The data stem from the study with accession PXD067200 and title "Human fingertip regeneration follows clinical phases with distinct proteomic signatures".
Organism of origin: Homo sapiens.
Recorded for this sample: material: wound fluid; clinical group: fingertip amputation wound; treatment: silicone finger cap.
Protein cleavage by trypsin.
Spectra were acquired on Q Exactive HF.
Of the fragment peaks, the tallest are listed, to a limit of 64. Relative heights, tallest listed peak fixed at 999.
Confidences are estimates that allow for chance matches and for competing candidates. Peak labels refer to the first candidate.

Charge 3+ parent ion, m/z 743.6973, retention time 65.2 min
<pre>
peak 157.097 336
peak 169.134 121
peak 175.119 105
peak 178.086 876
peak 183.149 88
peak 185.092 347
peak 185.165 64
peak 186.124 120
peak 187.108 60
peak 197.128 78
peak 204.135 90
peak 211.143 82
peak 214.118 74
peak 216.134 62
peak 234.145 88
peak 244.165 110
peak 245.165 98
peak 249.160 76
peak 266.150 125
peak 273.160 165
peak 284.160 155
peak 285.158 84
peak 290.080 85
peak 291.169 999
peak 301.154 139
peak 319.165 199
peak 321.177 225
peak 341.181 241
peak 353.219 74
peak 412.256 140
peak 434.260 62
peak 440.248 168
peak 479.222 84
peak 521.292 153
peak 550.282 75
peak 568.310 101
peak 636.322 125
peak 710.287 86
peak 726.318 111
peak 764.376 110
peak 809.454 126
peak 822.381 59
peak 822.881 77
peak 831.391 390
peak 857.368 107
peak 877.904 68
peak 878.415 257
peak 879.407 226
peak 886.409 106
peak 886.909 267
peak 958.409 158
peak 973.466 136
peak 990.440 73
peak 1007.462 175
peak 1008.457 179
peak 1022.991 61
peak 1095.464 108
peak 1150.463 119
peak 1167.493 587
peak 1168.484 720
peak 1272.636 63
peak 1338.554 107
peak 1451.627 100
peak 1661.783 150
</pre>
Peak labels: 157.097 (a2), 169.134 (int PV-28), 183.149 (int PI-28), 185.092 (b2), 186.124 (y1-18), 187.108 (y1-17), 197.128 (int PV), 204.135 (y1), 211.143 (int PI), 266.150 (b3-18), 273.160 (y2-18), 284.160 (b3), 291.169 (y2), 341.181 (b4), 353.219 (int PVGV), 412.256 (a5), 440.248 (b5), 479.222 (y4), 568.310 (b6), 710.287 (y6), 726.318 (y12^2+), 822.381 (y14-18^2+), 822.881 (y14-17^2+), 831.391 (y14^2+), 857.368 (y7), 886.409 (y15-18^2+), 886.909 (y15-17^2+), 958.409 (y8), 973.466 (y17^2+), 1022.991 (y18^2+), 1095.464 (y9), 1338.554 (y11), 1451.627 (y12), 1661.783 (y14)
Best match: SPVGVQPILNEHTFC(+57.02)AGMSK(+57.02)
P(correct): 0.70
Also possible: SPVGVQPILNEHTFC(+57.02)AGM(+57.02)SK [0.05]
Positional isomers that this scan does not fully resolve.
Precursor neutral mass: 2228.070 Da